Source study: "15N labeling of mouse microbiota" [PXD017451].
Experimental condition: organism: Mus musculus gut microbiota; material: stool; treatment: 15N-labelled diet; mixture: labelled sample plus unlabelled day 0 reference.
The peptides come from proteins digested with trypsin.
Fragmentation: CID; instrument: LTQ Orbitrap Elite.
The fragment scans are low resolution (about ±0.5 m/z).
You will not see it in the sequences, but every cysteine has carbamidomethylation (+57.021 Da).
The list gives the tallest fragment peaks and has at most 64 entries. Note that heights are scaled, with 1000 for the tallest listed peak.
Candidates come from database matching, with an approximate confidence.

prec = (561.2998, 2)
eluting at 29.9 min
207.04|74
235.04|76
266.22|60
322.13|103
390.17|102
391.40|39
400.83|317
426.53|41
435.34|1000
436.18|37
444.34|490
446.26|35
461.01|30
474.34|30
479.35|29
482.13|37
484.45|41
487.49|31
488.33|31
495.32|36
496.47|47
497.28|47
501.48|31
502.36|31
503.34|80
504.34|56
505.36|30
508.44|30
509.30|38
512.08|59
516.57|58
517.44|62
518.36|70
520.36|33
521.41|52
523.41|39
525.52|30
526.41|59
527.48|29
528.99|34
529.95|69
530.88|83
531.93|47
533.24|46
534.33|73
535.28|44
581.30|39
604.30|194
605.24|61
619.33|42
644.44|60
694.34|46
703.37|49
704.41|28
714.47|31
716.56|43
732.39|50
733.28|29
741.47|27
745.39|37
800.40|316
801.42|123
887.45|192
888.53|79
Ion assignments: 390.17 (y3); 503.34 (y4); 604.30 (y5); 703.37 (y6); 800.40 (y7); 400.83 (y7++); 887.45 (y8); 444.34 (y8++); 235.04 (b2); 322.13 (b3); 518.36 (b5); 619.33 (b6); 732.39 (b7); 435.34 (y8-H2O++); 207.04 (a2); 605.24 (y5 isotope); 733.28 (b7 isotope); 801.42 (y7 isotope); 888.53 (y8 isotope)
Plausible peptides:
1. AYSPVTITNR (confidence 99%)
Modifications: none | Calculated monoisotopic mass: 1120.5877 Da | Precursor mass error: -2.3 ppm | Intensity explained: 64% | Bonds covered: 6 of 9 | Stretches of unproven order: A1-Y2, T8-R10